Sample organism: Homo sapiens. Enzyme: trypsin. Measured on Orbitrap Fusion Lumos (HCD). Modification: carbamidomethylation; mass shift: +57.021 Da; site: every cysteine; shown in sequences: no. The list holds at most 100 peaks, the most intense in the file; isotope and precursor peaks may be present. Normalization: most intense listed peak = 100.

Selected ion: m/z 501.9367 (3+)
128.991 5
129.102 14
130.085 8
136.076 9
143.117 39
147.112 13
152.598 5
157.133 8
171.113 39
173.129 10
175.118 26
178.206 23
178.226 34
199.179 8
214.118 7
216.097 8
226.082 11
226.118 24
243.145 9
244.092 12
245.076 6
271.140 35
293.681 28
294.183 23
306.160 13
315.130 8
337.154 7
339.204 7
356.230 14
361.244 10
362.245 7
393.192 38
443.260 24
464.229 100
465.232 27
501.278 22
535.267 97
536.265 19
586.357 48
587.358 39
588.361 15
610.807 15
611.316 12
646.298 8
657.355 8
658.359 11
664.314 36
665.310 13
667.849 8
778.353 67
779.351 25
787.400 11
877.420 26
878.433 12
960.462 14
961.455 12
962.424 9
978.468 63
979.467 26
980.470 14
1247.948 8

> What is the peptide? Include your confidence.
VAIK[+114.0429]TVNEAASMR (prob. 99%)

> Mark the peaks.
464.229 y4, 535.267 y5, 778.353 y7, 978.468 y9, 143.117 a2, 171.113 b2, 393.192 y3, 664.314 y6, 465.232 y4 M+1, 979.467 y9 M+1, 877.420 y8, 175.118 y1, 779.351 y7 M+1, 443.260 int. K[+114.0429]TV, 536.265 y5 M+1, 610.807 y10^2, 960.462 y9-18, 356.230 int. IK[+114.0429], 980.470 y9 M+2, 306.160 y2, 244.092 int. NE, 226.082 int. NE-18, 315.130 int. NEA, 646.298 y6-18, 216.097 int. NE-28, 214.118 int. VN

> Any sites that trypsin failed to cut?
Missed cleavages: none.

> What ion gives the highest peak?
m/z 464.229 is due to y4, that is, the last 4 residues (ASMR), charge 1+.